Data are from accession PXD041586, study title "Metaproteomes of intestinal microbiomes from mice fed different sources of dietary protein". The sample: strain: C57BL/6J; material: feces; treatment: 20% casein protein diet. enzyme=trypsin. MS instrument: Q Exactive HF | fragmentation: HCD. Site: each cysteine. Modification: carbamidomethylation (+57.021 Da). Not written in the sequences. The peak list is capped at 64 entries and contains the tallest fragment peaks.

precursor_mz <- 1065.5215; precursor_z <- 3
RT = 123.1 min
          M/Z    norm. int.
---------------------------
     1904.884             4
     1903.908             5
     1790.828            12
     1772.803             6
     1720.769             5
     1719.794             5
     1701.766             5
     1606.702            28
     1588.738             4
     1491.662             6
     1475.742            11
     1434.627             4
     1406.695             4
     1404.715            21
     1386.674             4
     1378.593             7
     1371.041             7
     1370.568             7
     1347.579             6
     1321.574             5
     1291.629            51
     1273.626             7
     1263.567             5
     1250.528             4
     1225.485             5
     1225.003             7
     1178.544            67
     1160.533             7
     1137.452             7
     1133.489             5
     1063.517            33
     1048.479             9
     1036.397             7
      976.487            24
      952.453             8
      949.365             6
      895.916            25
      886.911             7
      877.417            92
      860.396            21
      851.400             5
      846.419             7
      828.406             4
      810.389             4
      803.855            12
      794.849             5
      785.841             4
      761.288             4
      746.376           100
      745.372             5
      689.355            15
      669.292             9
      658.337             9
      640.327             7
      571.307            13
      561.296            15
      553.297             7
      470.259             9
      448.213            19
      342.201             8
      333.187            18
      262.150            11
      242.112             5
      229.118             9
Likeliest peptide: ATSPLTSSTSDSQDLDLAILDSVMGQLDASR
How sure: 99%
Also possible: none
Formula: C131H220N36O54S; Calculated mass: 3193.5296 Da; Mass error: +4.1 ppm; Matched intensity: 79%; Bonds covered: 22 of 30; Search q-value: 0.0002; Protein match: Aminopeptidase NAALADL1 (Naaladl1, Q7M758)
Annotation: 746.376 = y7; 877.417 = y8; 1178.544 = y11; 1291.629 = y12; 1063.517 = y10; 1606.702 = b16; 976.487 = y9; 1404.715 = y13; 860.396 = y8-NH3; 448.213 = y4; 333.187 = y3; 561.296 = y5; 689.355 = y6; 571.307 = b6; 1790.828 = b18; 262.150 = y2; 1475.742 = y14; 1048.479 = b11; 229.118 = int DL; 658.337 = b7; 470.259 = b5; 342.201 = int LDL; 846.419 = b9; 1378.593 = b14; 1160.533 = y11-H2O; 553.297 = b6-H2O; 640.327 = b7-H2O; 1273.626 = y12-H2O; 1772.803 = b18-H2O; 745.372 = b8; 1903.908 = b19; 1263.567 = b13; 242.112 = b3-H2O; 1719.794 = b17; 1701.766 = b17-H2O; 828.406 = b9-H2O